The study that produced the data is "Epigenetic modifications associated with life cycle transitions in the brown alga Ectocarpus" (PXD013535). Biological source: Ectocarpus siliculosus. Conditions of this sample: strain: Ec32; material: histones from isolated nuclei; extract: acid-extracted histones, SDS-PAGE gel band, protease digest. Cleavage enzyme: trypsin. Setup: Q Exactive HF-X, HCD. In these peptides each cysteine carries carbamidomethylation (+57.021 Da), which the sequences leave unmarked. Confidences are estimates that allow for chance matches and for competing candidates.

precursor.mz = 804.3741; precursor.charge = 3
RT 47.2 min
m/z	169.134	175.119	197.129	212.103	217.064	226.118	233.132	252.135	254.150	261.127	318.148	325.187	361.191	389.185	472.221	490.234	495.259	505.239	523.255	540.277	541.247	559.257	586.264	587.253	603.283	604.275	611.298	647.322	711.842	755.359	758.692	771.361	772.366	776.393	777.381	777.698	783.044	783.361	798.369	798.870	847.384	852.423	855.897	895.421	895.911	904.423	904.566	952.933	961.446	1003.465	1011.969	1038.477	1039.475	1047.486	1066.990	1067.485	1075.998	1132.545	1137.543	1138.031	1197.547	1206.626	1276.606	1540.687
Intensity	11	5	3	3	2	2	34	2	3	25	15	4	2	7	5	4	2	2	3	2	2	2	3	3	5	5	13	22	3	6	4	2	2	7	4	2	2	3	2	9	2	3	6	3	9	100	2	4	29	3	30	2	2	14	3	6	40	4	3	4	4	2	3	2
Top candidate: M(ox)LGATNPNSSEPGSLRGDYCIR [firm]
Modified residues: oxidation on M1; Molecular formula: C98H159N31O36S2; Calculated mass: 2410.1005 Da; Explained intensity: 84%; Cleavages seen: 13 of 21; Source protein: nucleoside-diphosphate kinase (Esi_0101_0041, D7FGR6); Neutral mass: 2410.100 Da
Matched peaks: y16^2+ = 904.423, y20^2+ = 1075.998, a2 = 233.132, y18^2+ = 1011.969, y17^2+ = 961.446, b2 = 261.127, y11^2+ = 647.322, b3 = 318.148, y19^2+ = 1047.486, y4 = 611.298, y14^2+ = 798.870, y16-NH3^2+ = 895.911, b4 = 389.185, y15^2+ = 855.897, y13^2+ = 755.359, y20-NH3^2+ = 1067.485, b6 = 604.275, y1 = 175.119, b5-H2O = 472.221, b4-CH4SO = 325.187, y17-NH3^2+ = 952.933, b5 = 490.234, y21^2+ = 1132.545, b2-CH4SO = 197.129, b3-CH4SO = 254.150, y12^2+ = 711.842, b6-H2O = 586.264, y16-H2O^2+ = 895.421, y11-NH3 = 1276.606, int. NP = 212.103, y20-H2O^2+ = 1066.990, b6-NH3 = 587.253, p-H2O^3+ = 798.369, p-CH4SO^3+ = 783.044, a4 = 361.191, y15-NH3^2+ = 847.384, b6-CH4SO = 540.277, y19-H2O^2+ = 1038.477